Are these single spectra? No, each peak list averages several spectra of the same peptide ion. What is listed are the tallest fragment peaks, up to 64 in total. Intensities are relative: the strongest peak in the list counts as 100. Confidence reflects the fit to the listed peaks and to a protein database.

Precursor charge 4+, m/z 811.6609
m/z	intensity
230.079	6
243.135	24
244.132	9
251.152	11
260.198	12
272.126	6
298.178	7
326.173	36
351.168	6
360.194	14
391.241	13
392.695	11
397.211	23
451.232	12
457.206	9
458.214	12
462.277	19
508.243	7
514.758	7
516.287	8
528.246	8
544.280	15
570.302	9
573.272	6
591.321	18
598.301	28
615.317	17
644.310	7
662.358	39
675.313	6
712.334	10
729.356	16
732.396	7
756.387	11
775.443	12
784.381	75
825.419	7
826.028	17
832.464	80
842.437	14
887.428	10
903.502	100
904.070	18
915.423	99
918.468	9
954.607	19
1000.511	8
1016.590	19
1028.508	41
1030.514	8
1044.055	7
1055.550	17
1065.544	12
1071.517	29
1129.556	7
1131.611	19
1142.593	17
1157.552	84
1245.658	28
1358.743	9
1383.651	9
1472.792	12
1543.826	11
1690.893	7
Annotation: y(9) at 903.502 | b(7) at 915.423 | b(9) at 1157.552 | y(8) at 832.464 | b(6) at 784.381 | b(8) at 1028.508 | y(6) at 662.358 | internal-PEV at 326.173 | y(12) at 1245.658 | b(5) at 598.301 | internal-LE at 243.135 | internal-PEVA at 397.211 | y(4) at 462.277 | y(10) at 1016.590 | y(11) at 1131.611 | y(5) at 591.321 | internal-PEVAFA at 615.317 | internal-PEVAF at 544.280 | y(3) at 391.241 | y(7) at 775.443 | y(14) at 1472.792 | y(2) at 260.198 | b(4) at 451.232 | b(7)++ at 458.214 | a(6) at 756.387 | b(2) at 251.152 | y(15) at 1543.826 | b(6)++ at 392.695 | a(7) at 887.428 | b(11) at 1383.651 | y(13) at 1358.743 | internal-NLND at 457.206 | a(5) at 570.302 | a(8) at 1000.511 | y(16) at 1690.893 | a(9) at 1129.556 | y(20)++ at 1044.055 | b(8)++ at 514.758 | internal-AEA at 272.126 | internal-ND at 230.079
Assignment: HLAEFWMLEPEVAFANLNDIAGLAEAMLK [near certain, 99%]
Mods: none; Theoretical neutral mass: 3242.6144 Da; Share of listed intensity explained: 78%; From protein: Asparagine--tRNA ligase (asnS, P0A8M0); Organism: Escherichia coli

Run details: The analysed material came from Escherichia coli. Precursor fragmentation: HCD.